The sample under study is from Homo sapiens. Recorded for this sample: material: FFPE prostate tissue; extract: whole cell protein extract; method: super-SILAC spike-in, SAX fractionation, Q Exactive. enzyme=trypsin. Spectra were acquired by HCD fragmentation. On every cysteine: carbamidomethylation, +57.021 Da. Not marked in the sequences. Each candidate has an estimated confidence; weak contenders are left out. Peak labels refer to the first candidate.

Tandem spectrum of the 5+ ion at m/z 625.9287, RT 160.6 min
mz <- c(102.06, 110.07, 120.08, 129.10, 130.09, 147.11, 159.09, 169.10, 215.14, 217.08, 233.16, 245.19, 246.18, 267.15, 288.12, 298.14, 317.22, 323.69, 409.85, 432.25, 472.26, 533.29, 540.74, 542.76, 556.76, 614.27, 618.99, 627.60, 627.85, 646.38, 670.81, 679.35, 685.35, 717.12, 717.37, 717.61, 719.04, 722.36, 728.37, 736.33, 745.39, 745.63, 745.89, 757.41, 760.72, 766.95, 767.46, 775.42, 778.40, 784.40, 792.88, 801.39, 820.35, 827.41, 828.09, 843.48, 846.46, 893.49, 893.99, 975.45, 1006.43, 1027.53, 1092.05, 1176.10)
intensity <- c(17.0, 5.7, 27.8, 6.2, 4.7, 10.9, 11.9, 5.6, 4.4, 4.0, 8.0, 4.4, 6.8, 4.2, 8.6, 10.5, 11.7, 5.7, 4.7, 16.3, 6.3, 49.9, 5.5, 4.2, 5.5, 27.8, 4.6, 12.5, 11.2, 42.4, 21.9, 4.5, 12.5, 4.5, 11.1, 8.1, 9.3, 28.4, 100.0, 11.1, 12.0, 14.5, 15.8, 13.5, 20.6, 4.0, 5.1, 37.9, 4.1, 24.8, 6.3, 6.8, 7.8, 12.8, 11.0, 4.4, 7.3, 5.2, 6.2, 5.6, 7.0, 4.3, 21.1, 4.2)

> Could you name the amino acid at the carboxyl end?
K, lysine.

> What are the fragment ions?
147.11: y1 +K, 246.18: y2 +V, 317.22: y3 +A, 432.25: y4 +D, 533.29: y5 +T, 267.15: y5^2, 646.38: y6 +L, 323.69: y6^2, 775.42: y7 +E, 846.46: y8 +A, 472.26: y9^2 +P, 893.49: y16^2, 801.39: b7, 975.45: b9 +SS, 556.76: b10^2 +H, 614.27: b11^2 +D, 409.85: b11^3, 670.81: b12^2 +L, 736.33: b13^2 +M, 792.88: b14^2 +L, 1027.53: b18^2, 685.35: b18^3, 1092.05: b19^2 +E, 728.37: b19^3, 760.72: b20^3 +P, 1176.10: b21^2 +A, 784.40: b21^3, 827.41: b22^3 +E, 129.10: y1-H2O, 130.09: y1-NH3, 757.41: y7-H2O, 233.16: a2, 169.10: internal PA, 215.14: internal LT, 217.08: internal SE, 288.12: internal TDA, 298.14: internal EPA, 102.06: imm(E), 110.07: imm(H), 120.08: imm(F), 893.99: y16^2 iso1

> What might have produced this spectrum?
1. FLRPGDDSSHDLMLLRLSEPAELTDAVK - confident

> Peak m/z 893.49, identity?
The peak at m/z 893.49 is assigned to y16^2, which represents the last 16 residues (MLLRLSEPAELTDAVK), charge 2+.

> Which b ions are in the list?
b7, b9, b10, b11, b12, b13, b14, b18, b19, b20, b21 and b22.